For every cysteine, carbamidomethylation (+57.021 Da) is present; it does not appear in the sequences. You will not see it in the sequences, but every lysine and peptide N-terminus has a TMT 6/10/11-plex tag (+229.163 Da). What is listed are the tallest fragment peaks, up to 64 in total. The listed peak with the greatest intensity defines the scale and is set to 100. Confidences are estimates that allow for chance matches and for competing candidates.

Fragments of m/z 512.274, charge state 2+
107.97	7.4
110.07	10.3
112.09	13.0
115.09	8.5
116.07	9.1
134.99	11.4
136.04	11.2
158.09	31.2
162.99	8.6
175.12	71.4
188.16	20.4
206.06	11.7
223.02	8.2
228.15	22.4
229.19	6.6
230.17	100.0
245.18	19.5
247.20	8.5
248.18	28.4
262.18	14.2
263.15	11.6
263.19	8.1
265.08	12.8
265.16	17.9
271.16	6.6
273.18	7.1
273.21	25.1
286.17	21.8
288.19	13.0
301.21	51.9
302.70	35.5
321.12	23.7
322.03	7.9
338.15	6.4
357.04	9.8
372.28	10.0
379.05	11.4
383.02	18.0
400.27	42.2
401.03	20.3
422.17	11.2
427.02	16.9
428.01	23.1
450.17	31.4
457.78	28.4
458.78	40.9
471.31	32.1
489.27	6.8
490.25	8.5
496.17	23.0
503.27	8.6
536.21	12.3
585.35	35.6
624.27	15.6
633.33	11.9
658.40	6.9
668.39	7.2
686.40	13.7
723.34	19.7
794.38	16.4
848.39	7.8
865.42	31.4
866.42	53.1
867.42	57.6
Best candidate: AVANTM[+31.9898]R
Probability correct: 0.90
Mods: dioxidation on M6 | Theoretical neutral mass: 1022.5382 Da | Bonds covered: 6 of 6 | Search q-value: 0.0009 | Source protein: T-complex protein 1 subunit epsilon (Cct5, P80316) | Species: Mus musculus | Observed mass: 1022.533 Da
Marked peaks: 112.09 immonium R-NH3; 158.09 y1-NH3; 175.12 y1; 230.17 whole tag; 273.21 a1; 301.21 b1; 321.12 y2-NH3; 338.15 y2; 372.28 a2; 400.27 b2; 422.17 y3-NH3; 450.17 ANTM[+31.9898] internal; 471.31 b3; 503.27 precursor-H2O 2+; 536.21 y4-NH3; 585.35 b4; 624.27 y5; 658.40 a5; 668.39 b5-H2O; 686.40 b5; 723.34 y6

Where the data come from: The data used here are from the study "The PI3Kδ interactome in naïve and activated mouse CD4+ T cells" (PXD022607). Sample organism: Mus musculus. The sample: material: CD4+ T cell blasts; extract: streptavidin affinity purification; mixed: p110δ-AviTag vs control pull-down, unstimulated vs TCR-stimulated. Digested with trypsin. Tandem mass spectra were obtained on Q Exactive Plus by means of HCD fragmentation.